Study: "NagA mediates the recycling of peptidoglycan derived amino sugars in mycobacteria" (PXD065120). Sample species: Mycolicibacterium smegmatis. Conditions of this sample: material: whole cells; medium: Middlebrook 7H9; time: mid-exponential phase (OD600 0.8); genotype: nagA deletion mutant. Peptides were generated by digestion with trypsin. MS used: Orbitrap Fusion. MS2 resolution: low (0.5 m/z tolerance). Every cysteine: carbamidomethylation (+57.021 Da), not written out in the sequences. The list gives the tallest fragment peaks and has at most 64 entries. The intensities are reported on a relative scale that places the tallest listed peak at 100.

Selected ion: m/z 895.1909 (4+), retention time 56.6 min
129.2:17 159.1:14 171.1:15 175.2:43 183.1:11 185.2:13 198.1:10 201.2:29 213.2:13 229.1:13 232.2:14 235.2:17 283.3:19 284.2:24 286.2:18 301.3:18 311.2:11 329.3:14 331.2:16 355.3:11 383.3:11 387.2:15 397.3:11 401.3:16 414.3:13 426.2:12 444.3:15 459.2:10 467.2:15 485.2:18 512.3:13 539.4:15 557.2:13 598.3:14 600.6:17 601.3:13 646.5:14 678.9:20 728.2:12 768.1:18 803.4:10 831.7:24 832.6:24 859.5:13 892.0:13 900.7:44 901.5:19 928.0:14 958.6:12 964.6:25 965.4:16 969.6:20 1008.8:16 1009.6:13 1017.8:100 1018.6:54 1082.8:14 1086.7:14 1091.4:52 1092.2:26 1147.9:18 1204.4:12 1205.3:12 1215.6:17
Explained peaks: y(1) (175.2), y(2) (331.2), y(8)++ (467.2), y(16)++ (900.7), y(17)+++ (646.5), y(18)++ (1017.8), y(18)+++ (678.9), y(19)++ (1091.4), y(21)++ (1204.4), y(21)+++ (803.4), b(2) (171.1), b(4) (329.3), b(6) (557.2), b(19)++ (958.6), y(5)-NH3 (601.3), b(4)-H2O (311.2), b(6)-H2O (539.4), a(5) (414.3), y(20)++ or b(22)++ (1147.9)
Leading candidate: IGTGLDIQGGGSDLIFPHHEYSAAHAESVTGERR
Confidence: 90%
Other contenders: nothing close
Modified residues: none; Formula: C154H237N47O52; Matched intensity: 37%; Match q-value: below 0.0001; Precursor neutral mass: 3576.734 Da